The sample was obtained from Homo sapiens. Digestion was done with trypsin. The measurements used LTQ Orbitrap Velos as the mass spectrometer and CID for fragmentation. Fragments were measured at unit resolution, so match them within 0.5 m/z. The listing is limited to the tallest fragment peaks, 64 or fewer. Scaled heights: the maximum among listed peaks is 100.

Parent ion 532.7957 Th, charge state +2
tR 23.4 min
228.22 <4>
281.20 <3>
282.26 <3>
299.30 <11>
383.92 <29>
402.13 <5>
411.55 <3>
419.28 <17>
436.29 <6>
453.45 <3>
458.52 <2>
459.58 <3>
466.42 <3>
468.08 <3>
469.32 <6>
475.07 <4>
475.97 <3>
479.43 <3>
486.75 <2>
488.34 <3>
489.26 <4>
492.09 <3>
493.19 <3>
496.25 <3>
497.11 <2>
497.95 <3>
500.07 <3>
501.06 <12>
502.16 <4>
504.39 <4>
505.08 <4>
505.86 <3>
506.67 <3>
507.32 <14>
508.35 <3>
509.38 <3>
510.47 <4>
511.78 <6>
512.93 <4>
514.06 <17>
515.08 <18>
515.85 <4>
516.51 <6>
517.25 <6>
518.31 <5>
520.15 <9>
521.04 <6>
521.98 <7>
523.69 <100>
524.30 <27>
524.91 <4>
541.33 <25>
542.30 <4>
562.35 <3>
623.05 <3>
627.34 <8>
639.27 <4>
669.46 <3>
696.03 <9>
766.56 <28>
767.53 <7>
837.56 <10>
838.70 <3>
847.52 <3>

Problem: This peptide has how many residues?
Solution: The peptide is 11 residues long.

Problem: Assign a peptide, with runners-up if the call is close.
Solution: QVAPGAPSAPR[Methyl]
Estimated probability: 95%
Other contenders: nothing close

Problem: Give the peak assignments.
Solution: 523.69 [prec-18^2+], 383.92 [y8^2+], 766.56 [y8], 541.33 [y5], 419.28 [y9^2+], 507.32 [b6-17], 299.30 [b3], 837.56 [y9], 767.53 [y8 isotope], 436.29 [b5-17], 228.22 [b2], 542.30 [y5 isotope], 508.35 [b6-17 isotope], 838.70 [y9 isotope], 282.26 [b3-17], 669.46 [y7], 281.20 [b3-18], 453.45 [b5]

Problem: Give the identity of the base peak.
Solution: The peak at m/z 523.69 is the ion prec-18^2+, which here means the whole peptide after loss of water.

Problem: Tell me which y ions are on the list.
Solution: y5, y7, y8 and y9.

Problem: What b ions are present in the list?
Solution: b2, b3 and b5.

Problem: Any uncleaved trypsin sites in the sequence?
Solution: None present.